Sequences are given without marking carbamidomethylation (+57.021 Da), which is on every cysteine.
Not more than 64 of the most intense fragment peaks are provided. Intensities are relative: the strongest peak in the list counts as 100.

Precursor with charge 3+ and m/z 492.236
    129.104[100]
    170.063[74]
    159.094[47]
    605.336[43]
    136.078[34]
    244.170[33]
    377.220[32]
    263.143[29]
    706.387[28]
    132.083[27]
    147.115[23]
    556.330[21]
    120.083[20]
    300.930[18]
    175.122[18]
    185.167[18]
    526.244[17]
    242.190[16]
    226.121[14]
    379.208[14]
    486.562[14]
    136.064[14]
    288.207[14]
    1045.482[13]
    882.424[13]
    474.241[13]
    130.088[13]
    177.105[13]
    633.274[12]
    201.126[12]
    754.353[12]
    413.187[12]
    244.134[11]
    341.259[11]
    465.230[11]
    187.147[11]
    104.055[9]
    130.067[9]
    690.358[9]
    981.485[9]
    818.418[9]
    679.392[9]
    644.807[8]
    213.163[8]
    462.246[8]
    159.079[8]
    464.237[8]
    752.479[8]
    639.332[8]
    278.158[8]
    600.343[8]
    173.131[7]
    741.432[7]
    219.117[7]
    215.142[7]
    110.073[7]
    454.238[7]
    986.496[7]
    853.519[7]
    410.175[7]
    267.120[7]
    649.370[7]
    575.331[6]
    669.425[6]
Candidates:
1. WDKYGADLM[Oxidation]TMK 0.98
Calculated mass: 1473.6632 Da; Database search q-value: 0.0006; Protein match: Proline--tRNA ligase (proS, A0A2X0R1A9); Residues: 86-97; Observed mass: 1473.686 Da
What each peak is:
    129.104[100] y1-H2O
    170.063[74] ?
    159.094[47] W immonium
    605.336[43] ?
    136.078[34] Y immonium
    244.170[33] ?
    377.220[32] ?
    263.143[29] ?
    706.387[28] ?
    132.083[27] ?
    147.115[23] y1
    556.330[21] ?
    120.083[20] ?
    300.930[18] ?
    175.122[18] ?
    185.167[18] ?
    526.244[17] y4
    242.190[16] ?
    226.121[14] ?
    379.208[14] y3
    486.562[14] p-NH3+++
    136.064[14] ?
    288.207[14] ?
    1045.482[13] y9
    882.424[13] y8
    474.241[13] ?
    130.088[13] y1-NH3
    177.105[13] ?
    633.274[12] b5-NH3
    201.126[12] ?
    754.353[12] y6
    413.187[12] b3-NH3
    244.134[11] ?
    341.259[11] ?
    465.230[11] ?
    187.147[11] ?
    104.055[9] M immonium
    130.067[9] ?
    690.358[9] y6-CH4SO
    981.485[9] y9-CH4SO
    818.418[9] y8-CH4SO
    679.392[9] ?
    644.807[8] y11++
    213.163[8] ?
    462.246[8] y4-CH4SO
    159.079[8] ?
    464.237[8] ?
    752.479[8] ?
    639.332[8] y5
    278.158[8] y2
    600.343[8] ?
    173.131[7] ?
    741.432[7] ?
    219.117[7] ?
    215.142[7] ?
    110.073[7] ?
    454.238[7] ?
    986.496[7] ?
    853.519[7] ?
    410.175[7] b7-NH3++
    267.120[7] ?
    649.370[7] ?
    575.331[6] y5-CH4SO
    669.425[6] ?

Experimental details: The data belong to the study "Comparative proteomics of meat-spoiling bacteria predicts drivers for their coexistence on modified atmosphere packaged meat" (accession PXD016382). Experimental condition: material: bacterial cells; medium: meat simulation medium; time: exponential growth phase. Digestion enzyme: trypsin. The instrument in this experiment was Q Exactive HF-X; ions were fragmented by HCD.